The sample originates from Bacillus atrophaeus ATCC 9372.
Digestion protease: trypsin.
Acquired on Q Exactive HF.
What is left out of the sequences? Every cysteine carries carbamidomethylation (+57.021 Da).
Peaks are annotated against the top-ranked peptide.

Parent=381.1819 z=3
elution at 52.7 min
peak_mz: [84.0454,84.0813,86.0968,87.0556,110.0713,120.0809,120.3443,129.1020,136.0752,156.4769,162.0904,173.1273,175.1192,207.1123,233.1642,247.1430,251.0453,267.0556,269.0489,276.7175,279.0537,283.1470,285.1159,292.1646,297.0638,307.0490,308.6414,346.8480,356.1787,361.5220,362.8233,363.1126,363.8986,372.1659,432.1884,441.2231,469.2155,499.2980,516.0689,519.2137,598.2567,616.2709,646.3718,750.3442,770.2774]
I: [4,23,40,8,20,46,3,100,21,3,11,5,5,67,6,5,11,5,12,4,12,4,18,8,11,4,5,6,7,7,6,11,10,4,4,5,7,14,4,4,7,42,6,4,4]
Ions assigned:
y2: 285.1159
y3: 432.1884
y4: 519.2137
y5: 616.2709
y5^2: 308.6414
y5-H2O: 598.2567
a2: 207.1123
internal SFH: 372.1659
internal PSFH: 469.2155
immonium E-H2O: 84.0454
immonium K-NH3: 84.0813
immonium H: 110.0713
immonium F: 120.0809
immonium Y: 136.0752
Leading candidate: SFYKPSFHE (very strong, 98%)
Modifications: none
Explained intensity: 44%
Bond coverage: 4 of 8
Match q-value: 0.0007
Source protein: 3'-5' exoribonuclease YhaM (yhaM, A0ABM5LUH6)
Location: 306-314
Species: Bacillus atrophaeus
Order not shown by the fragments: S1-K4, H8-E9